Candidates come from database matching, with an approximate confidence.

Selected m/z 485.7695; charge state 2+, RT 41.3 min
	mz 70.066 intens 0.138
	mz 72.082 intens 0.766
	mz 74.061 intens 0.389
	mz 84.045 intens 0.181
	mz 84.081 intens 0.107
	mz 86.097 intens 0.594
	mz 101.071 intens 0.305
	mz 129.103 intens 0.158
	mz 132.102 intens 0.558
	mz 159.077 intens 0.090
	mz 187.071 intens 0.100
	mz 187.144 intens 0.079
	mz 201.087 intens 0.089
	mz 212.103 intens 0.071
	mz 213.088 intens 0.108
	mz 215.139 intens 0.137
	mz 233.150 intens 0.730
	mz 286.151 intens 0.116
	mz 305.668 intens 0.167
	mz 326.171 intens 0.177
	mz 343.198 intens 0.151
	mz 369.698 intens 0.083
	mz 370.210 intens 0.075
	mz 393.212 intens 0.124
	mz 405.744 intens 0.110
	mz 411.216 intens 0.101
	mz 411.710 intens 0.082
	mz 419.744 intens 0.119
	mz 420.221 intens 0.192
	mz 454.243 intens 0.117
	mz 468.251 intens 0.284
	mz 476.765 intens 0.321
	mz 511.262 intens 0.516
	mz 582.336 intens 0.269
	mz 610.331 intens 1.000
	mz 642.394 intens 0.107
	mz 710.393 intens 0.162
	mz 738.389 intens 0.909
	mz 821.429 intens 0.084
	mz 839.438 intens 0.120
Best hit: REPAGVQTL
P(correct): 99%
Other possibilities: -
PTMs: none
Chemical formula: C41H71N13O14
Monoisotopic mass: 969.5243 Da
Error: +0.1 ppm
Cleavages seen: 6 of 8
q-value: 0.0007
Organism: Homo sapiens
Observed mass: 969.524 Da
Assignments:
	mz 70.066 intens 0.138 P immonium
	mz 72.082 intens 0.766 V immonium
	mz 74.061 intens 0.389 T immonium
	mz 84.045 intens 0.181 E-H2O immonium
	mz 84.081 intens 0.107 unknown
	mz 86.097 intens 0.594 L/I immonium
	mz 101.071 intens 0.305 Q immonium
	mz 129.103 intens 0.158 unknown
	mz 132.102 intens 0.558 y1
	mz 159.077 intens 0.090 unknown
	mz 187.071 intens 0.100 unknown
	mz 187.144 intens 0.079 unknown
	mz 201.087 intens 0.089 unknown
	mz 212.103 intens 0.071 unknown
	mz 213.088 intens 0.108 unknown
	mz 215.139 intens 0.137 y2-H2O
	mz 233.150 intens 0.730 y2
	mz 286.151 intens 0.116 b2
	mz 305.668 intens 0.167 b6++
	mz 326.171 intens 0.177 unknown
	mz 343.198 intens 0.151 y3-H2O
	mz 369.698 intens 0.083 b7++
	mz 370.210 intens 0.075 unknown
	mz 393.212 intens 0.124 unknown
	mz 405.744 intens 0.110 unknown
	mz 411.216 intens 0.101 b8-H2O++
	mz 411.710 intens 0.082 b8-NH3++
	mz 419.744 intens 0.119 unknown
	mz 420.221 intens 0.192 b8++
	mz 454.243 intens 0.117 b4
	mz 468.251 intens 0.284 unknown
	mz 476.765 intens 0.321 parent-H2O++
	mz 511.262 intens 0.516 b5
	mz 582.336 intens 0.269 a6
	mz 610.331 intens 1.000 b6
	mz 642.394 intens 0.107 unknown
	mz 710.393 intens 0.162 a7
	mz 738.389 intens 0.909 b7
	mz 821.429 intens 0.084 b8-H2O
	mz 839.438 intens 0.120 b8

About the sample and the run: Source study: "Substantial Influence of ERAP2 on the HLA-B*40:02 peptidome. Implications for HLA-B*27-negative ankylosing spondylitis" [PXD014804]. Source species: Homo sapiens. Experimental condition: strain: HMy2.C1R transfected with HLA-B*40:02; material: B lymphoblastoid cells; extract: HLA class I-bound peptides (W6/32 immunoaffinity, acid elution). Proteolytic digestion was not part of the sample preparation. Fragmentation: HCD; instrument: Q Exactive.